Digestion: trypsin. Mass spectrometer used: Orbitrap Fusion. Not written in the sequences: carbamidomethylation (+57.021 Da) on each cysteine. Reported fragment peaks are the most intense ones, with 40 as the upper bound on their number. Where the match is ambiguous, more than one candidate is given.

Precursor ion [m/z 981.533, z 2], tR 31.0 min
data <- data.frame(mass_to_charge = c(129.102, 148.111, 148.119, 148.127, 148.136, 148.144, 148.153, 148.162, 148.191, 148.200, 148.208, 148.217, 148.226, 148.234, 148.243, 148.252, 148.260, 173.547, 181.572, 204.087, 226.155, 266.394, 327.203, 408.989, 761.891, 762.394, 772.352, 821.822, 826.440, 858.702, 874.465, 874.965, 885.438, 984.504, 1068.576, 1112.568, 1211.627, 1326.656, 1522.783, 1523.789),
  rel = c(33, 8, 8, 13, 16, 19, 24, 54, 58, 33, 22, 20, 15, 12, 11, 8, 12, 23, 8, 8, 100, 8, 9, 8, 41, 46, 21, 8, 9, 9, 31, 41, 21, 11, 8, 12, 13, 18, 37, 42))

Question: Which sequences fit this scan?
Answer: ITPKPVDVQVISHNMQR
Assignment confidence: confident, 99%
Competing matches: none close

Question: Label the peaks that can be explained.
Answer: 772.35: y6, 885.44: y7 +I, 984.50: y8 +V, 1112.57: y9 +Q, 1211.63: y10 +V, 1326.66: y11 +D, 1522.78: y13 +PV, 761.89: y13(2+), 874.47: y15(2+) +PK, 327.20: TPK internal, 762.39: y13(2+) isotope, 874.97: y15(2+) isotope, 1523.79: y13 isotope

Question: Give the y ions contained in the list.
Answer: y6, y7, y8, y9, y10, y11, y13 and y15.

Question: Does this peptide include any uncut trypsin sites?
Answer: None were missed.

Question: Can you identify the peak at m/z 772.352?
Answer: m/z 772.352 is assigned as y6, that is, the last 6 residues (SHNMQR), charge 1+.